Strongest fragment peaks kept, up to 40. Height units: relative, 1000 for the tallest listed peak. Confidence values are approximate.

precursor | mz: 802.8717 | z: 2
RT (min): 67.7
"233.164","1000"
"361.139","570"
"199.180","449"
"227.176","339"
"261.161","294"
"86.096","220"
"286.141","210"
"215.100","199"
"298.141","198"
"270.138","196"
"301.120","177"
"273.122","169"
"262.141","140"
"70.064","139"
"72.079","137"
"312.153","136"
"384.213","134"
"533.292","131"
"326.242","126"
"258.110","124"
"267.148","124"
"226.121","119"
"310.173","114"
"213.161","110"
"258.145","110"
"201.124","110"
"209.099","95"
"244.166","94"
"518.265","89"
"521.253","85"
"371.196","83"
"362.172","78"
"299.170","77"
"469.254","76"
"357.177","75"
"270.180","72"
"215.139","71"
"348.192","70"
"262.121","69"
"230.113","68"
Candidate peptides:
- FLSDYEELSGWMK (less likely, 30%)
- something else (more likely than not, 70%)
Observed mass: 1603.729 Da
Ion assignments:
521.253	y4+
261.161	b2+
348.192	b3+
233.164	a2+
258.145	int. LSG
86.096	immonium L/I

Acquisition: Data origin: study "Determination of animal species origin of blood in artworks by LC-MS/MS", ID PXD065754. The sample: extract: tryptic peptide digest. Protease: trypsin. Instrument used: timsTOF HT.